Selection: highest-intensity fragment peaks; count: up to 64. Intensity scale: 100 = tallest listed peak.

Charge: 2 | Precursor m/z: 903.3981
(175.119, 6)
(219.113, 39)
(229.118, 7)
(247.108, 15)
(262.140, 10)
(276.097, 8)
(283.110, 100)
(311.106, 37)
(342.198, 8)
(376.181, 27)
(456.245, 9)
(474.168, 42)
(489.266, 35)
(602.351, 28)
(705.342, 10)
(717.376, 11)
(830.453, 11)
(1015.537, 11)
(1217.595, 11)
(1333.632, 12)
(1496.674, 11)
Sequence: M[Oxidation]YYDSDANLDILNDK (confidence 0.99)
Precursor mass error: -0.5 ppm
Intensity explained: 79%
Backbone bonds with an ion: 10 of 14
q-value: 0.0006
Peak assignments: 229.12 -> internal LD, 247.11 -> b2-CH4SO, 262.14 -> y2, 283.11 -> a2, 311.11 -> b2, 376.18 -> y3, 456.25 -> internal NLDI, 474.17 -> b3, 489.27 -> y4, 602.35 -> y5, 717.38 -> y6, 830.45 -> y7, 1015.54 -> y9, 1217.60 -> y11

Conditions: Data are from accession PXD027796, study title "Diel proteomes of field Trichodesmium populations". Sample details: organism: Trichodesmium; material: colonies of mixed morphology; setting: open ocean surface, subtropical Atlantic; extract: SDS protein extract, tryptic digest. Digest: trypsin. For these measurements the instrument was Q Exactive HF.